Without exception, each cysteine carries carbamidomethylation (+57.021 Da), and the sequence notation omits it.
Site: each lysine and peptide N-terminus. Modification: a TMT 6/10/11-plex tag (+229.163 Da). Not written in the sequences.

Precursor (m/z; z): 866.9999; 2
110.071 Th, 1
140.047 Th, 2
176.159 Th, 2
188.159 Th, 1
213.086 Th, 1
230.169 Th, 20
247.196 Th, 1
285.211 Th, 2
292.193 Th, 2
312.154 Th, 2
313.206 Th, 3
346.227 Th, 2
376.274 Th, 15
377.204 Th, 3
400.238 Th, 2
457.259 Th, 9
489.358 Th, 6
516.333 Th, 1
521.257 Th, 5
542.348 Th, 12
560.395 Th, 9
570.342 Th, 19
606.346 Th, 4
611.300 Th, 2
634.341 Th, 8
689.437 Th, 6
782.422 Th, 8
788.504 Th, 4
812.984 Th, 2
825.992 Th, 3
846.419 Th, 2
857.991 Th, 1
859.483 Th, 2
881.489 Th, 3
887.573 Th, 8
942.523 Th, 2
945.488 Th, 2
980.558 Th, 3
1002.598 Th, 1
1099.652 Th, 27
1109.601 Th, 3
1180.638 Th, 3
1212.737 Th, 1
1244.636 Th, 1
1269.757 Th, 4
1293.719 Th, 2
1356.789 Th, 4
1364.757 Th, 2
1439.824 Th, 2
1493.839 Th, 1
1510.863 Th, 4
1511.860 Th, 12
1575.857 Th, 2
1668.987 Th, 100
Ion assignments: 376.274 [y1]; 489.358 [y2]; 560.395 [y3]; 689.437 [y4]; 788.504 [y5]; 887.573 [y6]; 1002.598 [y7]; 1099.652 [y8]; 1212.737 [y9]; 1269.757 [y10]; 1356.789 [y11]; 377.204 [b1]; 521.257 [b3]; 634.341 [b4]; 846.419 [b6]; 945.488 [b7]; 1244.636 [b10]; 400.238 [b2-CH4SO]; 457.259 [b3-CH4SO]; 570.342 [b4-CH4SO]; 782.422 [b6-CH4SO]; 881.489 [b7-CH4SO]; 980.558 [b8-CH4SO]; 1109.601 [b9-CH4SO]; 1180.638 [b10-CH4SO]; 1293.719 [b11-CH4SO]; 606.346 [a4]; 857.991 [precursor-H2O²⁺]; 312.154 [PDV internal]; 611.300 [PDVVEA internal]; 230.169 [intact tag]
Leading candidate: M(ox)SGIPDVVEALK
Conf.: confident
Other possibilities: none
PTMs: oxidation on M1
Formula: C71[13C]8H135N15[15N]2O23S
Precursor mass error: +0.3 ppm
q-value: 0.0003
Measured neutral mass: 1731.985 Da

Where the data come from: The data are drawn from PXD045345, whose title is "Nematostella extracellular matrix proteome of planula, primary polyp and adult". The sample comes from Nematostella vectensis. Mesoglea decellularized with N-lauryl-sarcosinate and water washes; proteins solubilized in 1 M DTT at 90 °C, TCA precipitated, SP3 trypsin digestion, TMT10plex labelling pooled as TMT9plex, offline high pH RP fractionation, LC-MS/MS on Q Exactive. Sample conditions: material: decellularized mesoglea (extracellular matrix). Enzyme used for proteolysis: trypsin. The mass spectrometer used for acquisition was Q Exactive.